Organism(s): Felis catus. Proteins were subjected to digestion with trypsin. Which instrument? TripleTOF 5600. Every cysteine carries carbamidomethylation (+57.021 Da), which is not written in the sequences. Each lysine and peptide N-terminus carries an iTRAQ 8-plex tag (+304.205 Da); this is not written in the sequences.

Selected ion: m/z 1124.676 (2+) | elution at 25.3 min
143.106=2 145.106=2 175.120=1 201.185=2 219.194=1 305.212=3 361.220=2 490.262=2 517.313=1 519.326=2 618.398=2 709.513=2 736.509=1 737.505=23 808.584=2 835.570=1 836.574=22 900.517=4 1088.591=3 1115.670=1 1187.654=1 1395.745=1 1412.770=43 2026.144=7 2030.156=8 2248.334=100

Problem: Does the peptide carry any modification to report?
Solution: No.

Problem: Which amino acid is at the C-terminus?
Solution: Arginine, R.

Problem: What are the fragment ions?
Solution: 175.120: y1+, 361.220: y3+, 490.262: y4+, 900.517: y8+, 1088.591: y10+, 1187.654: y11+, 1412.770: y13+, 737.505: b1+, 836.574: b2+, 1395.745: y13-NH3+, 709.513: a1+, 808.584: a2+, 1115.670: p-H2O++, 2248.334: p+, 305.212: tag ion

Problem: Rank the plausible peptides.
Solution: KVPQVSTPTLVEVSR
Posterior probability: 0.99
Alternative assignments: none

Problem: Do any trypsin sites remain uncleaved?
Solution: The number of missed sites is 1: after K1.

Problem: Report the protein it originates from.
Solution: Albumin (ALB, P49064), residues 438 to 452 (not unique: other genes encoding it, 2).

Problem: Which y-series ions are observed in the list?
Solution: y1, y3, y4, y8, y10, y11 and y13.

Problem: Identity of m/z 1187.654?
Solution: m/z 1187.654 is assigned as y11+, that is, the last 11 residues (VSTPTLVEVSR), charge 1+.